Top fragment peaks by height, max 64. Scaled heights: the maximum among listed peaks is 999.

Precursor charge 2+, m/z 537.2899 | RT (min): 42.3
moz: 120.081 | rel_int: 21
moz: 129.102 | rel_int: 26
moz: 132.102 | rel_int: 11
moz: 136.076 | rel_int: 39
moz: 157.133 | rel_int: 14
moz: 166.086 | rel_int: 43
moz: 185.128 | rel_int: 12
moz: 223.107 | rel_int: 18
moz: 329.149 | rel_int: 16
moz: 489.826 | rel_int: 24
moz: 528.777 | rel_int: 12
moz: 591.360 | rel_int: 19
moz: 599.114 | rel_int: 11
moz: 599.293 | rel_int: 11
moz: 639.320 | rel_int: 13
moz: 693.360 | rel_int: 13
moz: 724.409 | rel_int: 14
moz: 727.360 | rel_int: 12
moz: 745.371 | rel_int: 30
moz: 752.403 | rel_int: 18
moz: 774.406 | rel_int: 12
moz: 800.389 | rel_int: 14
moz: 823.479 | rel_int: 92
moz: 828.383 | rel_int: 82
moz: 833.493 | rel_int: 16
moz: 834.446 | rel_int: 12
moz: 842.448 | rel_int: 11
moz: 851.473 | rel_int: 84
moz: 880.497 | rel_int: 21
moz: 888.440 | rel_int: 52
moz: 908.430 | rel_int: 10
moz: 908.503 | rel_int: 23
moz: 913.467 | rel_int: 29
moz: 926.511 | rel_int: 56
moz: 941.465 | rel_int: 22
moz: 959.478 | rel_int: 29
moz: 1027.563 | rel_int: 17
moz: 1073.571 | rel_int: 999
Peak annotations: Imm-F (120.081), y1 (166.086), y2 (223.107), parent-NH3++ (528.777), y5 (591.360), b5 (639.320), a6 (724.409), b6 (752.403), a7 (823.479), y7 (833.493), b7-NH3 (834.446), b7 (851.473), parent (1073.571)
Peptide matches:
#1 [Gln->pyro-Glu]-QENKRLVGF: probable, 90%
Mods: cyclisation to pyroglutamate on the N-terminus; Error: -1.2 ppm; Matched intensity: 70%; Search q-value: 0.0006; Stretches of unproven order: Q1-E2, N3-K4

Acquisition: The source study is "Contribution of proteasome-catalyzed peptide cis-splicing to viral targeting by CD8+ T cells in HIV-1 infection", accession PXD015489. Taxon: Homo sapiens. Cells lysed, HLA-I complexes immunoprecipitated with W6/32, peptides acid-eluted, RP-HPLC fractionated (odd/even pools without beta2-microglobulin), label-free LC-MS/MS on Orbitrap Fusion Lumos with de novo sequencing. Sample details: strain: C8166; material: T cell line cells; treatment: uninfected; extract: HLA class I-bound peptides (W6/32 immunoprecipitation). Measurement was carried out with no protease digestion. Run on Orbitrap Fusion Lumos.